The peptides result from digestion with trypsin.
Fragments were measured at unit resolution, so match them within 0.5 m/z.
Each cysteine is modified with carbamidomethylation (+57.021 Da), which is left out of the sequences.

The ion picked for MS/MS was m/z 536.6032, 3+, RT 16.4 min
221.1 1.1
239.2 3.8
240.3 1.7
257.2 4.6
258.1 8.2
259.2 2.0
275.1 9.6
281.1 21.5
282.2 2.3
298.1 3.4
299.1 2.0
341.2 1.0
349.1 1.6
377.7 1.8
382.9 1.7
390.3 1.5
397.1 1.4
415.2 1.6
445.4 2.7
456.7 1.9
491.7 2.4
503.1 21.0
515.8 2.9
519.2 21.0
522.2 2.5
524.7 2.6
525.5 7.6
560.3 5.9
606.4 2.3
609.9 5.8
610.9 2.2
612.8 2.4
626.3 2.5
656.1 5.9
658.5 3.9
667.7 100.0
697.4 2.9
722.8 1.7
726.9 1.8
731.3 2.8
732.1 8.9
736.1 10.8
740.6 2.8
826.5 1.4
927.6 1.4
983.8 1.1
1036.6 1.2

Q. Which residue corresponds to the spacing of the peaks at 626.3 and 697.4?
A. A residue mass of 71.0, that of alanine (A), matches the observed gap of 71.1.

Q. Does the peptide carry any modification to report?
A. No reportable modification.

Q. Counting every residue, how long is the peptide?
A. Residue count: 14.

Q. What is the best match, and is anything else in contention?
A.
- HCVKGVTEAHVDQK - 0.99

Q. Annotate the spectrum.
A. b12^2+ 667.7; b2-17 281.1; y13^2+ 736.1; y2 275.1; y2-17 258.1; y12^2+ 656.1; b10^2+ 560.3; b11^2+ 609.9; y2-18 257.2; b12-18^2+ 658.5; b2 298.1; y6 697.4; b13^2+ 731.3; y5 626.3; b9^2+ 491.7; y11^2+ 606.4